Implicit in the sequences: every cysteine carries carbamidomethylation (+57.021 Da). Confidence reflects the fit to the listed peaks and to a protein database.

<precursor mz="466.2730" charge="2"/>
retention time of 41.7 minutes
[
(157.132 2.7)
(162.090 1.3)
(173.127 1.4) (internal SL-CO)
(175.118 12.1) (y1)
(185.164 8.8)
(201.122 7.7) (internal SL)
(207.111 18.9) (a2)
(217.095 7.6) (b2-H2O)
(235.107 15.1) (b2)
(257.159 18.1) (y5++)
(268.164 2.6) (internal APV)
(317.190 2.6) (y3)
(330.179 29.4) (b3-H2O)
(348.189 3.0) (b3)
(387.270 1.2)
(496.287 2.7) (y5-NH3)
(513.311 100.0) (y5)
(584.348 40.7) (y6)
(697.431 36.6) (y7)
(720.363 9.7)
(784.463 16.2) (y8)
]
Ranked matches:
#1 FSLAPVAAR	high
Mods: none | Theoretical neutral mass: 930.5287 Da | Precursor mass error: +2.9 ppm | Bonds covered: 6 of 8 | Residues whose order the peaks leave open: P5-V6

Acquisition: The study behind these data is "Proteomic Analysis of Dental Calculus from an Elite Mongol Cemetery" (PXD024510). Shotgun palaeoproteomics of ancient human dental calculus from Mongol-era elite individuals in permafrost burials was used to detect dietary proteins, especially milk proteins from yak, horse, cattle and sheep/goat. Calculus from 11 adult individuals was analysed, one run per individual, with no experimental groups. The sample: organism: Homo sapiens; material: dental calculus (archaeological); extract: SP3 protein extraction, trypsin digest. The peptides come from proteins digested with trypsin.